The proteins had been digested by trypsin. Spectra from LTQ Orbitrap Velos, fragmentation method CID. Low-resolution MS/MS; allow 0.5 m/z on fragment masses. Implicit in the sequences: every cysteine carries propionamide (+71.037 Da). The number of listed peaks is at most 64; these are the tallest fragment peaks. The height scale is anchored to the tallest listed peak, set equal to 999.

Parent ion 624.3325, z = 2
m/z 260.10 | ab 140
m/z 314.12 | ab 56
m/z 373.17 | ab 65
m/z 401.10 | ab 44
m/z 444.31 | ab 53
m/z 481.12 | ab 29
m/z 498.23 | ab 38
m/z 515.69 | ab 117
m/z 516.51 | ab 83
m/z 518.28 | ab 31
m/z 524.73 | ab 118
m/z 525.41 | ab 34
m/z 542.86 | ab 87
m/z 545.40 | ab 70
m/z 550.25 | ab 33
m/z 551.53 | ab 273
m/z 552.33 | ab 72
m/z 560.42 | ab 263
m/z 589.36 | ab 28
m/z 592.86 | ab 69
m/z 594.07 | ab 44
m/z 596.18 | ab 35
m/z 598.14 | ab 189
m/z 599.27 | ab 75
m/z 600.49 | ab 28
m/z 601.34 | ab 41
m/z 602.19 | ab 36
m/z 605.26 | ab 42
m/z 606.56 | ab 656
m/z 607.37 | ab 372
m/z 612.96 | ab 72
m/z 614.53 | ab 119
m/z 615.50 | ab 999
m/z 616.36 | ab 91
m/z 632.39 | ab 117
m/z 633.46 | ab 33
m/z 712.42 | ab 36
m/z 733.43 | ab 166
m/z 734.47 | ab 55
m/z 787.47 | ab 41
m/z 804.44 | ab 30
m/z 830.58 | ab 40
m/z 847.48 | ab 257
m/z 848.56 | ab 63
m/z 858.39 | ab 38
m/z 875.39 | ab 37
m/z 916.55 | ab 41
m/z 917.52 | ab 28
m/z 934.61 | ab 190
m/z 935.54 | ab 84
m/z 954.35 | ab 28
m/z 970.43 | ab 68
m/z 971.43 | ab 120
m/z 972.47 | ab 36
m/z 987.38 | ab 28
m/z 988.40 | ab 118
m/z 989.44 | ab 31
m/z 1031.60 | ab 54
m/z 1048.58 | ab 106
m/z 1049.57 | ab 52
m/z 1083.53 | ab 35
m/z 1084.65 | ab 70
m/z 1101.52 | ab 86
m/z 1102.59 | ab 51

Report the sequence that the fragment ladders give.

From precursor m/z 624.3325 and charge 2+, the neutral mass comes to 1246.650 Da.

The y-ion series, read from the C-terminus, with a start of 19.018 (water plus a proton):
y2 260.10: +241.08 = possibly K/Q + L/I
y4 444.31: +184.21 = possibly A + L/I, or P + S
y5 545.40: +101.09 = T
y6 632.39: +86.99 = S
y7 733.43: +101.04 = T
y8 847.48: +114.05 = N
y9 934.61: +87.13 = S
y10 1048.58: +113.97 = N
Last y -> MH+ (whole peptide): 199.08 = possibly A + K/Q

Starting from a proton (1.007), the b series reads from the N-terminus:
b? 314.12: +313.11 = a gap that this step does not resolve
b? 401.10: +86.98 = S
b? 804.44: +403.34 = a gap that this step does not resolve
b? 875.39: +70.95 = A
b? 988.40: +113.01 = L/I
b? 1101.52: +113.12 = L/I
MH+ - H2O - last b ion: 128.13 = K/Q

Putting the steps together: (199.08 Da)NSNTSTALL(K/Q). This is not a full sequence. Each L may be isoleucine.

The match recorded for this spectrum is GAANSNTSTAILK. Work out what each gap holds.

The gap of 199.08 is GAA, calculated 199.096.
Its calculated mass is 1246.652 Da, and the precursor gives 1246.650.

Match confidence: secure
What each peak is:
y2: 260.10
b4: 314.12
b5: 401.10
y4: 444.31
b6-NH3: 498.23
y10^2: 524.73
y5: 545.40
y11-H2O^2: 551.53
y11^2: 560.42
precursor-H2O^2: 615.50
y6: 632.39
y6 13C: 633.46
y7: 733.43
y7 13C: 734.47
b9: 804.44
y8: 847.48
y8 13C: 848.56
b10-NH3: 858.39
b10: 875.39
y9-H2O: 916.55
y9: 934.61
y9 13C: 935.54
b11-H2O: 970.43
b11-NH3: 971.43
b11-NH3 13C: 972.47
b11: 988.40
b11 13C: 989.44
y10-NH3: 1031.60
y10: 1048.58
y10 13C: 1049.57
b12-H2O: 1083.53
b12: 1101.52